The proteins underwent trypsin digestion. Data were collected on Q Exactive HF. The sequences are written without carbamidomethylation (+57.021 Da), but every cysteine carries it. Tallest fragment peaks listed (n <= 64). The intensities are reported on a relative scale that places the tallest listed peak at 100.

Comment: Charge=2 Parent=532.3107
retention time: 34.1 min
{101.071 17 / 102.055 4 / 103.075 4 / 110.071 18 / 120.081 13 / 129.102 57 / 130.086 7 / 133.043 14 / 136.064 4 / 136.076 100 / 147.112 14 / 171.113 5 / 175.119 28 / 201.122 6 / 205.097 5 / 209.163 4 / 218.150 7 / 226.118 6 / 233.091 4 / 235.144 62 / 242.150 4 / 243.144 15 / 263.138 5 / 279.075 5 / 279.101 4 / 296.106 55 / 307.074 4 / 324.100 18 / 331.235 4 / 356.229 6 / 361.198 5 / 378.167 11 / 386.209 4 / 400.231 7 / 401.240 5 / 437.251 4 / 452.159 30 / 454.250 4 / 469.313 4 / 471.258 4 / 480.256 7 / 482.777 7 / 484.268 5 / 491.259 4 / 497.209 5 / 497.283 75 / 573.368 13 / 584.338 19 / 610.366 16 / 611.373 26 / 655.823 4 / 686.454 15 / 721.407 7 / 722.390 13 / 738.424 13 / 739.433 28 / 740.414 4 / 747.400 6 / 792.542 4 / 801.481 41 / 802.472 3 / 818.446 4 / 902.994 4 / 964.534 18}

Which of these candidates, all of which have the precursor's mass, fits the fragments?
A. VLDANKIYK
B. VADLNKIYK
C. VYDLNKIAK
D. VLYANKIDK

Select C (VYDLNKIAK). Matched b and y ion counts: 3 for A, 4 for B, 12 for C and 4 for D.

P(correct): 0.99
Peak assignments: {"Imm-Y": 136.08, "a2": 235.14, "y1-H2O": 129.10, "y7": 801.48, "y8": 964.53, "y6": 686.45, "y1": 147.11, "y5": 573.37, "b3": 378.17, "y2": 218.15, "y8++": 482.78, "y1-NH3": 130.09, "int(LNK)": 356.23, "y2-NH3": 201.12, "b2": 263.14, "y7++": 401.24, "int(LNKI)": 469.31, "y3": 331.24, "int(DLNK)": 471.26, "b4": 491.26}